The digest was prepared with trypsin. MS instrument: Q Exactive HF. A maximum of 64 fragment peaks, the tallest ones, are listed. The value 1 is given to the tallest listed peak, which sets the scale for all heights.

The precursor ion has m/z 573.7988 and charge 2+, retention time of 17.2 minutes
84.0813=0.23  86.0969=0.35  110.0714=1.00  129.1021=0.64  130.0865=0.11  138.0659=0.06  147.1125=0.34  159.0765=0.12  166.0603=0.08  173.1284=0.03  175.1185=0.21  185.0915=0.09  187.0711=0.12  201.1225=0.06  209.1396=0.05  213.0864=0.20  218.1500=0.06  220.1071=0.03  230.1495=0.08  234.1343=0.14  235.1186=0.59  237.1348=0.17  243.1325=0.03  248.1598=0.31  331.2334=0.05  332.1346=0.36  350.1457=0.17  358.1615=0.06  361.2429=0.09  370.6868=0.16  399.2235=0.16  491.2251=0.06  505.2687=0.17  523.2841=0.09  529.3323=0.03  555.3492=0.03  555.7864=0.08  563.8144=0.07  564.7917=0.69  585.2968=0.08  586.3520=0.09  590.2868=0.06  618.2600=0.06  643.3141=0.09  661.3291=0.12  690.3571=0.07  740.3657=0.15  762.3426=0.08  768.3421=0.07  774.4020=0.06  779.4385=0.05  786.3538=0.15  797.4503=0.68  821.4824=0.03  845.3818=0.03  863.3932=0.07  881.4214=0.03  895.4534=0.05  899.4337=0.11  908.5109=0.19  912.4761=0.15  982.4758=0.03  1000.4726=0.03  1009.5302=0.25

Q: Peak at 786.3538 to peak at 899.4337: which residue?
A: Gap of 113.0799 observed, consistent with residue mass 113.0841 for leucine or isoleucine (L/I).

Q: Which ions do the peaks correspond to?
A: 147.1125 (y1) | 248.1598 (y2) | 361.2429 (y3) | 529.3323 (y5) | 586.3520 (y6) | 797.4503 (y8) | 399.2235 (y8 2+) | 912.4761 (y9) | 1009.5302 (y10) | 505.2687 (y10 2+) | 235.1186 (b2) | 350.1457 (b3) | 618.2600 (b6) | 358.1615 (b7 2+) | 786.3538 (b8) | 899.4337 (b9) | 1000.4726 (b10) | 129.1021 (y1-H2O) | 130.0865 (y1-NH3) | 230.1495 (y2-H2O) | 779.4385 (y8-H2O) | 895.4534 (y9-NH3) | 332.1346 (b3-H2O) | 768.3421 (b8-H2O) | 881.4214 (b9-H2O) | 982.4758 (b10-H2O) | 564.7917 (parent-H2O 2+) | 185.0915 (int PD-CO) | 213.0864 (int PD) | 84.0813 (imm K-NH3) | 86.0969 (imm L/I) | 110.0714 (imm H)

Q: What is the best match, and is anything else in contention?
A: HPDPNGPALTK
Estimated confidence: near certain

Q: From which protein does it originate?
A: Clustered mitochondria protein homolog (A0A7M7GCA3), residues 809 to 819.

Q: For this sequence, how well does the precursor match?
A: Calculated m/z: 573.7987; error: +0.1 ppm.

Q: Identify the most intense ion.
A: m/z 110.0714, ion imm H, the immonium ion of histidine.